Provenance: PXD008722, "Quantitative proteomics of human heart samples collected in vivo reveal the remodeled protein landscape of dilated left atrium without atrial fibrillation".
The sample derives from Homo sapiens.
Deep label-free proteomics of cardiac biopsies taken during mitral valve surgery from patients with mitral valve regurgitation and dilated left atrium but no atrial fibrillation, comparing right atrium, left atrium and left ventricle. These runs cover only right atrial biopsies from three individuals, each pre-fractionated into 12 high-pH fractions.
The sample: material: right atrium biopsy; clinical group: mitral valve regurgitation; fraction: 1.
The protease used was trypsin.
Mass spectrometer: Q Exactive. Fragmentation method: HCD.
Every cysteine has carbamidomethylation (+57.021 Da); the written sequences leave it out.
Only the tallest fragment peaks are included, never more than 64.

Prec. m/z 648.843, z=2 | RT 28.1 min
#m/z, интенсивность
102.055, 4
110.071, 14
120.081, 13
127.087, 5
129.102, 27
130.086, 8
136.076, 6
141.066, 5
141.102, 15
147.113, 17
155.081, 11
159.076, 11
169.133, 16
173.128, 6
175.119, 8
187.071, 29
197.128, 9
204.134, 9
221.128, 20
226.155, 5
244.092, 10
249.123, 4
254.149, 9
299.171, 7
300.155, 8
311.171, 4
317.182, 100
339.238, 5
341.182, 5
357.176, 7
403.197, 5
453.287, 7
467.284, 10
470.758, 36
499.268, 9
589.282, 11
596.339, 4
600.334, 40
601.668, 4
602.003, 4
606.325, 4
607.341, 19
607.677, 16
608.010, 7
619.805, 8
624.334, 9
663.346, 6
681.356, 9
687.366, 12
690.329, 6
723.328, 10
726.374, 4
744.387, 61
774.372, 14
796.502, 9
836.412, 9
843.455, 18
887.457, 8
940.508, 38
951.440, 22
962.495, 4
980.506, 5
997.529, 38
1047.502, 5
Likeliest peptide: GELGPVGSP[Oxidation]GLP[Oxidation]GK
Confidence in the match: moderate, 70%
Also possible: something unlisted - very low, 30%
Peak assignments:
m/z 102.055: Imm-E
m/z 127.087: int GP-CO
m/z 129.102: y1-H2O
m/z 130.086: y1-NH3
m/z 147.113: y1
m/z 155.081: int GP
m/z 159.076: a2
m/z 169.133: int PV-CO
m/z 187.071: b2
m/z 197.128: int PV
m/z 204.134: y2
m/z 254.149: int GPV
m/z 299.171: y3-H2O
m/z 300.155: b3
m/z 311.171: int GPVG
m/z 317.182: y3
m/z 341.182: int PVGS
m/z 357.176: b4
m/z 470.758: y10++
m/z 499.268: y11++
m/z 600.334: y6
m/z 687.366: y7
m/z 726.374: y8-H2O
m/z 744.387: y8
m/z 843.455: y9
m/z 940.508: y10
m/z 962.495: b11-H2O
m/z 980.506: b11
m/z 997.529: y11